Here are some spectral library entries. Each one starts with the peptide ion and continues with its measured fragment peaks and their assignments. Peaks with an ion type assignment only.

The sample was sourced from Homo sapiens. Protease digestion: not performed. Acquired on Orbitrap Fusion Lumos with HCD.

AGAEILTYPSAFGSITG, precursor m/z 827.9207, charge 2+
120.081 | 100 "immonium F"
129.066 | 14 "b_2"
136.076 | 76 "immonium Y"
159.076 | 19 "y_2-H2O"
177.087 | 55 "y_2"
200.103 | 21 "b_3"
256.129 | 14 "int(PSA)"
274.119 | 16 "int(FGS-H2O)"
292.129 | 10 "int(FGS)"
301.151 | 10 "a_4"
311.135 | 11 "b_4-H2O"
329.145 | 35 "b_4"
371.192 | 15 "int(GAEI)"
403.197 | 11 "int(PSAF)"
414.236 | 22 "a_5"
442.231 | 37 "b_5"
460.221 | 12 "int(PSAFG)"
547.253 | 18 "int(PSAFGS)"
555.315 | 15 "b_6"
638.355 | 19 "b_7-H2O"
656.361 | 12 "b_7"
801.417 | 41 "b_8-H2O"
818.406 | 12 "y_9-H2O"
819.418 | 22 "b_8"
836.414 | 56 "y_9"
999.485 | 19 "y_10"
1074.549 | 11 "b_11"
1347.652 | 12 "b_14-H2O"
Estimated probability: 0.99

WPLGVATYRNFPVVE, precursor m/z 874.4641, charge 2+
120.081 | 80 "immonium F"
136.076 | 100 "immonium Y"
159.092 | 46 "immonium W"
247.129 | 12 "y_2"
256.144 | 12 "a_2"
268.166 | 19 "int(PLG)"
284.139 | 12 "b_2"
367.234 | 10 "int(PLGV)"
397.224 | 18 "b_3"
443.251 | 11 "y_4"
742.891 | 10 "b_13-NH3²⁺"
751.403 | 6 "b_13²⁺"
772.907 | 5 "y_14-NH3²⁺"
860.453 | 5 "y_7"
865.450 | 11 "prec-H2O²⁺"
1005.526 | 6 "y_8-H2O"
1023.529 | 12 "y_8"
1044.564 | 11 "b_9"
1124.569 | 17 "y_9"
1195.612 | 48 "y_10"
1294.675 | 11 "y_11"
1305.667 | 12 "b_11"
1351.700 | 47 "y_12"
1464.794 | 23 "y_13"
1501.783 | 5 "b_13"
1561.832 | 12 "y_14"
Estimated probability: 0.99

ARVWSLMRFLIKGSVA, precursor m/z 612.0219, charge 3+
120.081 | 80 "immonium F"
159.092 | 12 "immonium W"
171.113 | 9 "y_2-H2O"
189.123 | 15 "y_2"
211.119 | 13 "b_2-NH3"
226.118 | 20 "int(GSV-H2O)"
244.129 | 9 "int(GSV)"
372.225 | 12 "int(KGSV)"
461.272 | 9 "y_5"
500.780 | 11 "b_8²⁺"
557.337 | 8 "y_6-NH3"
588.347 | 21 "y_15³⁺"
588.678 | 25 "y_15³⁺ isotope"
606.022 | 21 "prec-H2O³⁺"
606.354 | 28 "prec-NH3³⁺"
630.853 | 27 "b_10²⁺"
687.398 | 85 "b_11²⁺"
713.412 | 9 "b_6"
751.446 | 100 "b_12²⁺"
770.954 | 10 "b_13-H2O²⁺"
779.959 | 29 "b_13²⁺"
803.964 | 7 "y_14²⁺"
814.471 | 36 "b_14-H2O²⁺"
814.969 | 46 "b_14-NH3²⁺"
823.474 | 30 "b_14²⁺"
Estimated probability: 0.99